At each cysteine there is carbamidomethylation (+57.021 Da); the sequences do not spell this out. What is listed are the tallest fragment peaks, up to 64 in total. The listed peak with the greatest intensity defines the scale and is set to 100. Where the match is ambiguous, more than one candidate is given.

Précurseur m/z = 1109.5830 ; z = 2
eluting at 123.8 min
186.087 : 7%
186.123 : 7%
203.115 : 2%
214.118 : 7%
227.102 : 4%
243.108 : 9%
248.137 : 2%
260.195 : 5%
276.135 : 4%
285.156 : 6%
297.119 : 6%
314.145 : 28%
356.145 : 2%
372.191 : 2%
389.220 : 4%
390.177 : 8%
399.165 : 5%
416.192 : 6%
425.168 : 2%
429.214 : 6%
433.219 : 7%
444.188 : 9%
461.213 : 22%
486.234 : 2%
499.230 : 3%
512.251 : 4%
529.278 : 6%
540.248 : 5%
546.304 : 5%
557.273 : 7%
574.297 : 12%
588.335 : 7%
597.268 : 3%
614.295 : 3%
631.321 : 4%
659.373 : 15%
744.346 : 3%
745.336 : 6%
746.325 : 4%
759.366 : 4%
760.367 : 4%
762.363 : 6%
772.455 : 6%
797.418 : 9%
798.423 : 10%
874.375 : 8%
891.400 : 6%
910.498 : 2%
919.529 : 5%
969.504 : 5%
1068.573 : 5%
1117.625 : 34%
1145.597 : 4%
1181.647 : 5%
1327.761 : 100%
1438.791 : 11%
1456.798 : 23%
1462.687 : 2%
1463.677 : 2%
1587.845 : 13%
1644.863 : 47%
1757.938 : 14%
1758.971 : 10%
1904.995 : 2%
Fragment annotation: 1327.76 y12, 1644.86 y15, 1117.63 y10, 314.15 b3, 1456.80 y13, 461.21 b4, 659.37 y6, 1757.94 y16, 1587.85 y14, 574.30 b5, 1438.79 y13-H2O, 444.19 b4-NH3, 243.11 int NQ, 390.18 int NQF, 874.38 b8-NH3, 186.09 b2, 588.34 y5, 433.22 a4, 557.27 b5-NH3, 745.34 b7-NH3, 772.46 y7, 297.12 b3-NH3, 891.40 b8, 762.36 b7, 546.30 a5, 919.53 y8, 260.20 y2, 631.32 b6, 276.14 int QF, 227.10 int EP, 389.22 int QFL, 614.30 b6-NH3, 744.35 b7-H2O, 248.14 int QF-CO
Shortlist:
1. ANQFLGMEPLPTFIANDVIK, probability 98%
Mods: none
Elemental formula: C102H160N24O29S
Calculated monoisotopic mass: 2217.1504 Da
Bonds covered: 13 of 19
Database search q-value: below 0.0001
From protein: NADPH:quinone oxidoreductase MdaB (mdaB, P0AEY7)
Residues: 154-173
Neutral mass: 2217.151 Da
Order not fixed by the main ion series: A1-N2, P9-L10, P11-T12, N16-V18, I19-K20

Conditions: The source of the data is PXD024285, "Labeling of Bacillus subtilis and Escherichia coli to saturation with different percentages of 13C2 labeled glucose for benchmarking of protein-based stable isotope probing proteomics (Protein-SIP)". Organisms in this study: Escherichia coli and Bacillus subtilis subsp. subtilis 6051-HGW. Experimental condition: strain: K12; material: cells; medium: M9 minimal medium with glucose; treatment: glucose-2-13C labeling; dose: 0% 13C2 glucose (natural abundance). Digestion of the proteins employed trypsin. MS2 spectra: HCD, acquired on Q Exactive Plus.